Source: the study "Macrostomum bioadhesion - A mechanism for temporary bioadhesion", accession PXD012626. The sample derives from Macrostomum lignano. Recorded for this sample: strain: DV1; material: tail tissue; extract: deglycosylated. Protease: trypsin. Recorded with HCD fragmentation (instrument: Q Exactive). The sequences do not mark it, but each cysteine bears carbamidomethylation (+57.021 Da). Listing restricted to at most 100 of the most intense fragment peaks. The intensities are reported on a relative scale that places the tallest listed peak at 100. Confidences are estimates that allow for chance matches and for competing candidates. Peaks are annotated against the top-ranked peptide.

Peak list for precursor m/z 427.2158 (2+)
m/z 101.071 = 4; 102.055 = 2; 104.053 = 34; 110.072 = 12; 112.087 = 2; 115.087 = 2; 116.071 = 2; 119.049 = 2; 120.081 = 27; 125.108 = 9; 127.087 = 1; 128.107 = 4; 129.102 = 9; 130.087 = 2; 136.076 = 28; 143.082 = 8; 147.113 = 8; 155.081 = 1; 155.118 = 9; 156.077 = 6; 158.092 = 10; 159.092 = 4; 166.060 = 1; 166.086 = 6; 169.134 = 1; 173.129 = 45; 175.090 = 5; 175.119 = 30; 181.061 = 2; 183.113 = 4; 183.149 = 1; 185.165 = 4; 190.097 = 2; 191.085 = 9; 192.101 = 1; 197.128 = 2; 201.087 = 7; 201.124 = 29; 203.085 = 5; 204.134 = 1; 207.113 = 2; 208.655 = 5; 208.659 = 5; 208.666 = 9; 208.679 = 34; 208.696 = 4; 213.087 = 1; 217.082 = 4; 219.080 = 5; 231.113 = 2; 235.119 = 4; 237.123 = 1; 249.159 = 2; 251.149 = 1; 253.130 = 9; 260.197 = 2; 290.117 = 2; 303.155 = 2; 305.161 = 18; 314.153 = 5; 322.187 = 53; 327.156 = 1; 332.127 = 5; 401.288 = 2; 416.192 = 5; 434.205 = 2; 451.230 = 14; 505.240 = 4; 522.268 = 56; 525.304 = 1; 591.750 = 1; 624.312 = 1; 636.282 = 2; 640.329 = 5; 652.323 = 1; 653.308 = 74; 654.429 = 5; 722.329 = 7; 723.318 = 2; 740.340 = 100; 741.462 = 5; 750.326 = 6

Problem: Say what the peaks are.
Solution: 102.055 = imm E; 104.053 = imm M; 112.087 = imm R-17; 120.081 = imm F; 158.092 = y1-17; 173.129 = a2; 175.090 = int(MA-28); 175.119 = y1; 183.113 = b2-18; 191.085 = int(SM-28); 201.087 = int(AE); 201.124 = b2; 203.085 = int(MA); 219.080 = int(SM); 290.117 = int(SMA); 305.161 = y2-17; 314.153 = b3-18; 322.187 = y2; 327.156 = y5^2+; 332.127 = int(MAE); 434.205 = y3-17; 451.230 = y3; 505.240 = y4-17; 522.268 = y4; 636.282 = y5-17; 653.308 = y5; 722.329 = y6-18; 723.318 = y6-17; 740.340 = y6

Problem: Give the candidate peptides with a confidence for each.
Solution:
* LSMAEFR [99%]

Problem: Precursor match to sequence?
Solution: Calculated m/z: 427.2155; error: +0.8 ppm.

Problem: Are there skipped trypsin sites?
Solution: No.

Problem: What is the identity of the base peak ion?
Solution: m/z 740.340 is identified as y6, representing the last 6 residues (SMAEFR), charge 1+.